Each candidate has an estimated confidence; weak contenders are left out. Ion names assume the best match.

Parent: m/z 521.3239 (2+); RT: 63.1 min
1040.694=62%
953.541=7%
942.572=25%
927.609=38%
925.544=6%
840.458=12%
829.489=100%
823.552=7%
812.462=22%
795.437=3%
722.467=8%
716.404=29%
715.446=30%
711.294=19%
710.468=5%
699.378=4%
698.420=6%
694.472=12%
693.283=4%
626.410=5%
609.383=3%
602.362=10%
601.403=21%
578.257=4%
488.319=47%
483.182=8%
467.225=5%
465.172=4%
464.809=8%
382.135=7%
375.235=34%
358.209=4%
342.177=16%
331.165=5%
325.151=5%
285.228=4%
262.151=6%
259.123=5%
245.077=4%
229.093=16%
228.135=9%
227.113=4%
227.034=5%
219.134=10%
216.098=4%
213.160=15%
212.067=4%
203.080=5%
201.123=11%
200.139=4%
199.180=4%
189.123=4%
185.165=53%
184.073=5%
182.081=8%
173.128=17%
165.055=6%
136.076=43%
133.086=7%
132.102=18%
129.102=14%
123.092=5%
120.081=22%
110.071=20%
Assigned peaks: 132.10 -> y1 +I; 375.24 -> y3 +SR; 488.32 -> y4 +I; 601.40 -> y5 +L; 715.45 -> y6 +N; 829.49 -> y7 +N; 942.57 -> y8 +L; 213.16 -> b2 +VL; 358.21 -> y3-NH3; 698.42 -> y6-NH3; 812.46 -> y7-NH3; 925.54 -> y8-NH3; 185.17 -> a2; 173.13 -> internal IS-CO; 200.14 -> internal LN-CO; 201.12 -> internal IS; 228.14 -> internal LN; 229.09 -> internal NN; 342.18 -> internal LNN
Top candidate: VLNNLISRI
Match confidence: confident, 98%
Competing matches: none close
Modifications: none
Elemental formula: C46H84N14O13
Calculated monoisotopic mass: 1040.6342 Da
Precursor error: -0.9 ppm
Cleavages seen: 7 of 8

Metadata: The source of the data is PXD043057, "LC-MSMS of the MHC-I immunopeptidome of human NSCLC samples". Sample species: Homo sapiens. The peptides were not produced by a protease digestion step. Tandem mass spectra were obtained on orbitrap.